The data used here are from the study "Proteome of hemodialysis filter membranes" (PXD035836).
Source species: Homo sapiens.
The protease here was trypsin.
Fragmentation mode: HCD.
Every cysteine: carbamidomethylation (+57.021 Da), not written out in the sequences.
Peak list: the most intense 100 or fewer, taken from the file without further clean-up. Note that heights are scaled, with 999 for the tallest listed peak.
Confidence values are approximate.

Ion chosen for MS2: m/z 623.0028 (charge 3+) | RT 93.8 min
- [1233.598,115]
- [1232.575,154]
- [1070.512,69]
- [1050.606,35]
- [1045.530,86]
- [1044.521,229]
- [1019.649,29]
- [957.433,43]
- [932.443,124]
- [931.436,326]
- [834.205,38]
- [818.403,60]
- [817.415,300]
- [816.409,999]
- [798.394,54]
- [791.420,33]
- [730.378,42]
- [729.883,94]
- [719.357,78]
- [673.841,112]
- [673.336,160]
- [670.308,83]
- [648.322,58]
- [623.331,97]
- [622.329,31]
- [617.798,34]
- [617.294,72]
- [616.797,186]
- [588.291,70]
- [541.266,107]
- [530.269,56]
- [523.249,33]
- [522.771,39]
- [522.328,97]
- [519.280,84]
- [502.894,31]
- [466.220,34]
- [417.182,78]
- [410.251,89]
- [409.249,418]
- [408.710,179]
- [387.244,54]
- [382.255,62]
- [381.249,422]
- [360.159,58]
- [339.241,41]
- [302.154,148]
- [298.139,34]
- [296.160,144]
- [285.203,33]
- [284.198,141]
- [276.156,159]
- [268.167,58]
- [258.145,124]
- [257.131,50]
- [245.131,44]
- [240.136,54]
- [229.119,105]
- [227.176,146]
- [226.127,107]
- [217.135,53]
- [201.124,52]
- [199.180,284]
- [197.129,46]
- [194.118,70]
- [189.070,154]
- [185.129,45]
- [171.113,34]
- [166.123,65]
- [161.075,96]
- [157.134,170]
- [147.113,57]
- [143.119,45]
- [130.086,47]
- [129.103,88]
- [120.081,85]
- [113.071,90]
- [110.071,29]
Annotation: 129.10: y1-H2O, 130.09: y1-NH3, 143.12: internal LG-CO, 147.11: y1, 157.13: internal LA-CO, 161.08: internal GM-CO, 171.11: internal LG, 185.13: internal LA, 189.07: internal GM, 197.13: a2, 199.18: internal IL-CO, 201.12: internal LD-CO, 217.14: internal ML-CO, 227.18: internal IL, 229.12: internal LD, 245.13: internal ML, 258.15: y2-H2O, 268.17: a3, 276.16: y2, 284.20: internal LLG, 285.20: internal LLG isotope, 296.16: b3, 298.14: internal PAE, 302.15: internal LGM, 360.16: internal MLD, 381.25: a4, 382.26: a4 isotope, 408.71: y7++, 409.25: b4, 410.25: b4 isotope, 417.18: internal GMLD, 466.22: y8++, 519.28: y4, 522.33: b5, 522.77: y9++, 541.27: internal PAEKD, 588.29: y10++, 616.80: y11++, 617.29: y11++ isotope, 617.80: y11++ 2nd isotope, 648.32: y5, 670.31: internal PAEKDE, 673.34: y12++, 673.84: y12++ isotope, 719.36: y6, 729.88: y13++, 730.38: y13++ isotope, 798.39: y7-H2O, 816.41: y7, 817.42: y7 isotope, 931.44: y8, 932.44: y8 isotope, 1044.52: y9, 1045.53: y9 isotope, 1232.58: y11
ID: [-18.0106]-ELAILLGMLDPAEKDEK
Probability: 75%
Observed mass: 1865.987 Da